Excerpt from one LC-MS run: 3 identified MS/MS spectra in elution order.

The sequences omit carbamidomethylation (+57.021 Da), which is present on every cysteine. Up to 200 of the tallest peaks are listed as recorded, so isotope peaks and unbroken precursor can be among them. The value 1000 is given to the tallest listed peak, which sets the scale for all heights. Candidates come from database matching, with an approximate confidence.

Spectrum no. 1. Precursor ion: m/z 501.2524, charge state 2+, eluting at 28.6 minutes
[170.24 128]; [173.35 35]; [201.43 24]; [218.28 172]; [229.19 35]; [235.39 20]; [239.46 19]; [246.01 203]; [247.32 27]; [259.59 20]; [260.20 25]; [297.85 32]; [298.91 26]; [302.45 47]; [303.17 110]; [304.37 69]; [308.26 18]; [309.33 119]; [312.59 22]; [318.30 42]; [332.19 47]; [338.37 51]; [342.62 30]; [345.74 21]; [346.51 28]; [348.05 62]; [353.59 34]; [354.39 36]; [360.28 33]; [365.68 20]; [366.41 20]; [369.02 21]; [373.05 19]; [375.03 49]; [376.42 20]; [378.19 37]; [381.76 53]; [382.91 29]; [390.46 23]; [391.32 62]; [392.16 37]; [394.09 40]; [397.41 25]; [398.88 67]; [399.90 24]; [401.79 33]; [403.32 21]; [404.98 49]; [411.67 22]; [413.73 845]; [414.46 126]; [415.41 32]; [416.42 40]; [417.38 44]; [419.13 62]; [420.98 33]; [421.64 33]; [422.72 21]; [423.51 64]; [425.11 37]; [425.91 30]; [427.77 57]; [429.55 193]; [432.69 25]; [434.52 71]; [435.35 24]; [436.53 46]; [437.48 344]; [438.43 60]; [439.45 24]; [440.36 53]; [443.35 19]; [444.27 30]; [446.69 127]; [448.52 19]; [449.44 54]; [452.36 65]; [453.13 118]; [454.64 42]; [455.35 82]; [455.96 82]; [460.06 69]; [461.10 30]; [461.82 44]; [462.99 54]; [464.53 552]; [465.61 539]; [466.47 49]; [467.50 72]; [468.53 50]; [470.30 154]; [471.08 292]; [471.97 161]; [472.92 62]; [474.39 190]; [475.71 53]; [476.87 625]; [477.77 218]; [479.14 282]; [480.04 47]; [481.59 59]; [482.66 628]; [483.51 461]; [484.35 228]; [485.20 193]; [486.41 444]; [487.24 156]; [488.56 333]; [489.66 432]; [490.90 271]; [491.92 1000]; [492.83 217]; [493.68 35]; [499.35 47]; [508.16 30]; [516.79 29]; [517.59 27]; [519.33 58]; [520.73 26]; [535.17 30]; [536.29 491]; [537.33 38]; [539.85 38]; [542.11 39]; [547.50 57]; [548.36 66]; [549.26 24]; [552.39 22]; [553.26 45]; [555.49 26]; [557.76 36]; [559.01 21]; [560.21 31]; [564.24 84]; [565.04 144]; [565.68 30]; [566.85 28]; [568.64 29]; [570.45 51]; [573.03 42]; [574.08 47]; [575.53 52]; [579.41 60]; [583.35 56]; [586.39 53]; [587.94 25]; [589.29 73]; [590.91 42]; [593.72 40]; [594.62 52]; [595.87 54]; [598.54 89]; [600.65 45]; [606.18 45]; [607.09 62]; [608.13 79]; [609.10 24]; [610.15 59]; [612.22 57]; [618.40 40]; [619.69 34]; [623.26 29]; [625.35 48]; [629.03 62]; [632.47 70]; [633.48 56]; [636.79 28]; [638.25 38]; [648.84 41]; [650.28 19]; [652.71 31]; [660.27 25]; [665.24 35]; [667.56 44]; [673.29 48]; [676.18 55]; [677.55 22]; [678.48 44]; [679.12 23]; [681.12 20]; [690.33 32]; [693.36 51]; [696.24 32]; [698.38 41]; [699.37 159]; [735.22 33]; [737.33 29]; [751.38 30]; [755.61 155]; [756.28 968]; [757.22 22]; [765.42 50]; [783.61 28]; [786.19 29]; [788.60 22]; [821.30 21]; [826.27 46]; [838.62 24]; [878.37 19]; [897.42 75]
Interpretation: NMGYVQQR[+6.0201]
Certainty: 98%
Mods: a heavy SILAC label on R8
Chemical formula: C35[13C]6H66N14O13S
Precursor error: +4.7 ppm
Explained intensity: 20%
Backbone bonds with an ion: 6 of 7
Ions assigned:
- 491.92: p-H2O++
- 756.28: y6
- 536.29: y4
- 437.48: y3
- 246.01: b2
- 699.37: y5
- 565.04: b5
- 309.33: y2
- 303.17: b3
- 438.43: y3 iso1
- 693.36: b6
- 537.33: y4 iso1
- 757.22: y6 iso1
- 821.30: b7

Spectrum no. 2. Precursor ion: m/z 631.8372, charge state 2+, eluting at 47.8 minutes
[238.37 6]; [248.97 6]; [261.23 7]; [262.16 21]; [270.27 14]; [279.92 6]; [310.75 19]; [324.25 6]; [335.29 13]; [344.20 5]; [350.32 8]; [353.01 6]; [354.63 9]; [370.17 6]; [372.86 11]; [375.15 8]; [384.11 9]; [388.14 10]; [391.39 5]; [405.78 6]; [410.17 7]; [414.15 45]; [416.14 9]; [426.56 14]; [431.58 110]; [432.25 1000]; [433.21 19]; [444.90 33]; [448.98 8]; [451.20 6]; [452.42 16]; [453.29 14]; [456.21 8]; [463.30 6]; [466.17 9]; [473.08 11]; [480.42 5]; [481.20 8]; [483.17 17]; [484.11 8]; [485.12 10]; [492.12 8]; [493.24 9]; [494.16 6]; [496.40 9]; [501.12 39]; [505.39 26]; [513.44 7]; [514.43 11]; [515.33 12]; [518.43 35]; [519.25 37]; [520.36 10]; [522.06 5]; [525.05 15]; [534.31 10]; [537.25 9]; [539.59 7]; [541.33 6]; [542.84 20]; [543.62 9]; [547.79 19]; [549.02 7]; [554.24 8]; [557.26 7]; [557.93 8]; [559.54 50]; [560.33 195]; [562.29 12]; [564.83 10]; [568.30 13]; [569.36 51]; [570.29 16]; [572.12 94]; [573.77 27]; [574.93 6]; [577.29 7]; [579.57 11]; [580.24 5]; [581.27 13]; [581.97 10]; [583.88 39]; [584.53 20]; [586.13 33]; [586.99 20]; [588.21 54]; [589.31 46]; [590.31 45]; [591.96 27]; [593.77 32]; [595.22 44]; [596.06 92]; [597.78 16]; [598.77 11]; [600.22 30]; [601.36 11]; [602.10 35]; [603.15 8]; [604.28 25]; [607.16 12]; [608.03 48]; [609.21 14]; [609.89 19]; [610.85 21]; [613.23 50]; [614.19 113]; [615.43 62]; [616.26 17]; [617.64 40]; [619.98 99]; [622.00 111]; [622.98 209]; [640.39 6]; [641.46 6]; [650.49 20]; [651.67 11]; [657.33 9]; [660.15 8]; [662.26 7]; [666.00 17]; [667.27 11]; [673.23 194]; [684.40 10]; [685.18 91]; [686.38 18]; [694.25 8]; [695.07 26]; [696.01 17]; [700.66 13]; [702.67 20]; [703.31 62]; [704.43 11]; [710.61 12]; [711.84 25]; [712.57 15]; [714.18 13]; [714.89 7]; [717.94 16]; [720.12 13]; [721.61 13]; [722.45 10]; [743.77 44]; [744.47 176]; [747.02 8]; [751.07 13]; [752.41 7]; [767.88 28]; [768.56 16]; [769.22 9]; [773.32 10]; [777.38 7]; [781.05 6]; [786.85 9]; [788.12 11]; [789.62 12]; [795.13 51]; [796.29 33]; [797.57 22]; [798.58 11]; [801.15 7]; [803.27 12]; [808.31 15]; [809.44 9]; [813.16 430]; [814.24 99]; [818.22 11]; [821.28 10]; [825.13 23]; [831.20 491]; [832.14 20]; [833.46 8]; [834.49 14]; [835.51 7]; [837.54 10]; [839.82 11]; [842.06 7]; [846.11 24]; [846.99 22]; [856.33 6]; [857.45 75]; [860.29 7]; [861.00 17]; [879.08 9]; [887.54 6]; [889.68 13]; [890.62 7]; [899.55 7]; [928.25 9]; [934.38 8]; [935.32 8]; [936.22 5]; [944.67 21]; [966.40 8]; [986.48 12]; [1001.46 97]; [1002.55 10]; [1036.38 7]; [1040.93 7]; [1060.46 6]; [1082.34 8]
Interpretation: TCGSLALQPPGR[+6.0201]
Certainty: 99%
Mods: a heavy SILAC label on R12
Chemical formula: C46[13C]6H89N17O17S
Precursor error: +4.3 ppm
Explained intensity: 52%
Backbone bonds with an ion: 6 of 11
Ions assigned:
- 432.25: y4
- 831.20: b8
- 813.16: b8-H2O
- 622.98: p-H2O++
- 560.33: y5
- 673.23: y6
- 744.47: y7
- 814.24: b8-H2O iso1
- 1001.46: y10
- 572.12: b6-H2O
- 685.18: b7-H2O
- 857.45: y8
- 703.31: b7
- 414.15: y4-H2O
- 501.12: b5-H2O
- 519.25: b5
- 262.16: b2
- 832.14: b8 iso1
- 433.21: y4 iso1
- 704.43: b7 iso1
- 1002.55: y10 iso1
- 520.36: b5 iso1

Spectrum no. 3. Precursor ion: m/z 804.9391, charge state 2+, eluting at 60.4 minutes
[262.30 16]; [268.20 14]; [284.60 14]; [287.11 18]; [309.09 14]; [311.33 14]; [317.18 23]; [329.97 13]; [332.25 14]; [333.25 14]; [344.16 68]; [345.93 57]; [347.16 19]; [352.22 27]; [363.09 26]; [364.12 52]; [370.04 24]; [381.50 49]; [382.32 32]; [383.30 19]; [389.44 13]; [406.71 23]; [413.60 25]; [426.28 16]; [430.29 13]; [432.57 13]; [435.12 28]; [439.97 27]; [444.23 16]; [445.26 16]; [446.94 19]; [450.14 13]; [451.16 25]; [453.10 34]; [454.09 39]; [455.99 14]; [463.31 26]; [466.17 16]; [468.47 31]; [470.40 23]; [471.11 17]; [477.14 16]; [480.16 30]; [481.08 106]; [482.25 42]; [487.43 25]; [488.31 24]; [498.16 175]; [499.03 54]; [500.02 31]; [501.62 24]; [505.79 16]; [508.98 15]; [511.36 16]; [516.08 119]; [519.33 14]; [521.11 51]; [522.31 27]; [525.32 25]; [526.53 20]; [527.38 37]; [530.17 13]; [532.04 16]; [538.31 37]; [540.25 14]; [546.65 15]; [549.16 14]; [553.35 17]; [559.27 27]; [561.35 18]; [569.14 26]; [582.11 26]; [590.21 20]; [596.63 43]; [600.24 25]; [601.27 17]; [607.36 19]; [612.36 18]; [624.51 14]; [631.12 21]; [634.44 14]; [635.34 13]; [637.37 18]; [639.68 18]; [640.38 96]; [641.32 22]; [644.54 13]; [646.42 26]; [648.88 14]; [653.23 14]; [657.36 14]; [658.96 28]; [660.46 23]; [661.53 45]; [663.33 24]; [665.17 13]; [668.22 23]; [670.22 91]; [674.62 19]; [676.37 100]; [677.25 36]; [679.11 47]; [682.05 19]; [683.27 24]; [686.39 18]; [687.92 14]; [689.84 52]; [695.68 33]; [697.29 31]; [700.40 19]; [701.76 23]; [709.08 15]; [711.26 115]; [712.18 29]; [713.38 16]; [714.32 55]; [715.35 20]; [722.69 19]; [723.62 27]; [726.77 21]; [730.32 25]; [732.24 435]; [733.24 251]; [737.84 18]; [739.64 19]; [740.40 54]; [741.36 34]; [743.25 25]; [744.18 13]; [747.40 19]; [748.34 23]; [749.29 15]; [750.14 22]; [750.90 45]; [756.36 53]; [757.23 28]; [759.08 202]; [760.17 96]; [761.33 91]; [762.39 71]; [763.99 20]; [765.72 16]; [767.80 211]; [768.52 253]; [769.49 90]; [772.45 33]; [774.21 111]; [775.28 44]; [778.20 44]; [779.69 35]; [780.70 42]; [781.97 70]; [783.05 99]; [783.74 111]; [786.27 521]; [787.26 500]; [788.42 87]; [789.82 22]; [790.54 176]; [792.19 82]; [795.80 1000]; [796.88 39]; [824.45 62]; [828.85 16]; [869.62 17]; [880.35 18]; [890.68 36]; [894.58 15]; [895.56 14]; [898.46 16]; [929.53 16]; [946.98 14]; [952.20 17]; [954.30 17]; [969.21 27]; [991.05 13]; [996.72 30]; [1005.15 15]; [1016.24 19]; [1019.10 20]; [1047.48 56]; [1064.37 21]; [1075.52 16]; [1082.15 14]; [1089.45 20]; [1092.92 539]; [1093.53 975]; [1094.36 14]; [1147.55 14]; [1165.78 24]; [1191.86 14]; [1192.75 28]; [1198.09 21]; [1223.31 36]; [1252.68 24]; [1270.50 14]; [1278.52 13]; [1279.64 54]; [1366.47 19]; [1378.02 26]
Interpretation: QNSSVPTALALTSASR[+6.0201]
Certainty: 99%
Mods: a heavy SILAC label on R16
Chemical formula: C60[13C]6H115N21O25
Precursor error: +3.9 ppm
Explained intensity: 25%
Backbone bonds with an ion: 6 of 15
Ions assigned:
- 795.80: p-H2O++
- 1093.53: y11
- 498.16: b5-H2O
- 516.08: b5
- 711.26: y7
- 640.38: y6 or y13++
- 824.45: y8
- 714.32: b7
- 1279.64: y13
- 697.29: b7-NH3
- 712.18: y7 iso1
- 1192.75: y12
- 715.35: b7 iso1
- 1094.36: y11 iso1

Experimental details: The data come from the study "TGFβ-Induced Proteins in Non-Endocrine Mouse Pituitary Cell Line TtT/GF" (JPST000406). Origin (species): Mus musculus. Sample conditions: strain: TtT/GF; material: cultured cells; silac mix: vehicle (light) and SB431542 TGFβ receptor I inhibitor (heavy); fraction: fraction 20. The proteins were cleaved with trypsin. The instrument was LTQ Orbitrap. Fragment masses are of low resolution, good to about 0.5 m/z.